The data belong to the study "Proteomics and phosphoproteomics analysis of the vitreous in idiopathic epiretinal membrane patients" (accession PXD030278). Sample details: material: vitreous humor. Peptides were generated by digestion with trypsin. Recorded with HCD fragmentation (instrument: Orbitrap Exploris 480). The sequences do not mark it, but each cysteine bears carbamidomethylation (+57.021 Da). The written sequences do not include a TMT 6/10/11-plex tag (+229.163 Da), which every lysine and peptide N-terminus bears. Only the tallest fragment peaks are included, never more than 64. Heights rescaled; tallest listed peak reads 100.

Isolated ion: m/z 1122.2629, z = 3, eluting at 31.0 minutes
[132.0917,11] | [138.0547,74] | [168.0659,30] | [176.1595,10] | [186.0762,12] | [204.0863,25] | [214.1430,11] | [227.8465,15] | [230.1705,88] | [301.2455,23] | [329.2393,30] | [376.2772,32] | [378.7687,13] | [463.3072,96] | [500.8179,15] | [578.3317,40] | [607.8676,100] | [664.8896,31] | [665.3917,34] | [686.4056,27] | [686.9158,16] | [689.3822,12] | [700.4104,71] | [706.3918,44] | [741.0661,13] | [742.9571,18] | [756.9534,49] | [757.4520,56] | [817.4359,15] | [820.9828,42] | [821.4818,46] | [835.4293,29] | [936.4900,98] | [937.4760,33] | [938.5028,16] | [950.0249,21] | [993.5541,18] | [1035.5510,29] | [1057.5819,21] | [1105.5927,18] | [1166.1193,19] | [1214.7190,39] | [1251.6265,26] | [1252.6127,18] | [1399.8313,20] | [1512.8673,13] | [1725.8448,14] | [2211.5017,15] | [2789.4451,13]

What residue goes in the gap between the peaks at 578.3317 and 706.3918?
The separation is 128.0601, consistent with glutamine (Q) at residue mass 128.0586.

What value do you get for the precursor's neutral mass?
It is 3363.767 Da, since (m/z − 1.00728) × 3 gives that value.

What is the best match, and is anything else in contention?
1) VQWKVDNALQSGNSQESVTEQDSK 99%

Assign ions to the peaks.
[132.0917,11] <none> | [138.0547,74] <none> | [168.0659,30] <none> | [176.1595,10] <none> | [186.0762,12] <none> | [204.0863,25] <none> | [214.1430,11] <none> | [227.8465,15] <none> | [230.1705,88] <intact tag> | [301.2455,23] <a1> | [329.2393,30] <b1> | [376.2772,32] <y1> | [378.7687,13] <none> | [463.3072,96] <y2> | [500.8179,15] <b4(2+)> | [578.3317,40] <y3> | [607.8676,100] <b6(2+)> | [664.8896,31] <b7(2+)> | [665.3917,34] <b7(2+) M+1> | [686.4056,27] <int(KVDN)> | [686.9158,16] <none> | [689.3822,12] <none> | [700.4104,71] <b8(2+)> | [706.3918,44] <y4> | [741.0661,13] <none> | [742.9571,18] <none> | [756.9534,49] <b9(2+)> | [757.4520,56] <b9(2+) M+1> | [817.4359,15] <y5-18> | [820.9828,42] <b10(2+)> | [821.4818,46] <b10(2+) M+1> | [835.4293,29] <y5> | [936.4900,98] <y6> | [937.4760,33] <none> | [938.5028,16] <none> | [950.0249,21] <b13(2+)> | [993.5541,18] <b14(2+)> | [1035.5510,29] <y7> | [1057.5819,21] <b15(2+)> | [1105.5927,18] <none> | [1166.1193,19] <none> | [1214.7190,39] <b6> | [1251.6265,26] <y9> | [1252.6127,18] <none> | [1399.8313,20] <b8> | [1512.8673,13] <b9> | [1725.8448,14] <none> | [2211.5017,15] <none> | [2789.4451,13] <none>

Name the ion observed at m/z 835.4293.
m/z 835.4293 is assigned as y5, that is, the last 5 residues (EQDSK), charge 1+.

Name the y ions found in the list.
y1, y2, y3, y4, y5, y6, y7 and y9.

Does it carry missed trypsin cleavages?
The missed-cleavage count is 1, with no cut after K4.